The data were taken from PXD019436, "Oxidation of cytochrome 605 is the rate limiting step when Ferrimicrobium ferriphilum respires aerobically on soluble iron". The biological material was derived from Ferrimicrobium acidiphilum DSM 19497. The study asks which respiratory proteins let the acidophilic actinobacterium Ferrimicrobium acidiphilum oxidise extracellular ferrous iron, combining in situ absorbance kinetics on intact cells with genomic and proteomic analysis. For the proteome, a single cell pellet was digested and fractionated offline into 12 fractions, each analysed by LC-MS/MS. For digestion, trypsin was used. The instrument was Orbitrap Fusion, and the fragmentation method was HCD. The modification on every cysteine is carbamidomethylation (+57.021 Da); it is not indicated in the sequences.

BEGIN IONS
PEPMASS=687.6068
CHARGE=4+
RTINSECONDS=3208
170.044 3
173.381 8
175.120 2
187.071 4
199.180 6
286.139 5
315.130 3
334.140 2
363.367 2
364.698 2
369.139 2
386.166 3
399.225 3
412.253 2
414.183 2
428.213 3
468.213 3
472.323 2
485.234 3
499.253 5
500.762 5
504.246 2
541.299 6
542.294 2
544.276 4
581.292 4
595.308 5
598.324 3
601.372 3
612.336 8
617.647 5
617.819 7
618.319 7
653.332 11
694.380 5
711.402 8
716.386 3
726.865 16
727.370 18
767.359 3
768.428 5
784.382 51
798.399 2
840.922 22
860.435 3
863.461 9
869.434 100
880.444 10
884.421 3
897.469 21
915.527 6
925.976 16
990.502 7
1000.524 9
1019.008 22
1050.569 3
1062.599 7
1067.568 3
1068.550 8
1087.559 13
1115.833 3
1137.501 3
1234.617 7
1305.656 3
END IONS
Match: IIANEAVGEIGLDFAFSHFDELLAR [99%]
Modified residues: none
Elemental formula: C126H191N31O38
Calculated mass: 2746.3966 Da
Bond coverage: 19 of 24
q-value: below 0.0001
Peaks accounted for:
175.120	y1
187.071	internal GE
199.180	a2
286.139	internal VGE
315.130	internal ANE
334.140	internal DFA
386.166	internal ANEA
399.225	internal VGEI
412.253	b4
428.213	internal IANE
472.323	y4
500.762	y8^2
541.299	b5
544.276	y9^2
595.308	b6-17
601.372	y5
612.336	b6
617.647	y16^3
617.819	y10^2
618.319	y10^2 M+1
653.332	y11^2
694.380	b7-17
711.402	b7
716.386	y6
726.865	y12^2
727.370	y12^2 M+1
768.428	b8
784.382	y13^2
840.922	y14^2
860.435	y15-18^2
863.461	y7
869.434	y15^2
880.444	b9-17
897.469	b9
925.976	y16^2
990.502	y17^2
1000.524	y8
1019.008	y18^2
1067.568	b11
1068.550	y19^2
1087.559	y9
1234.617	y10
1305.656	y11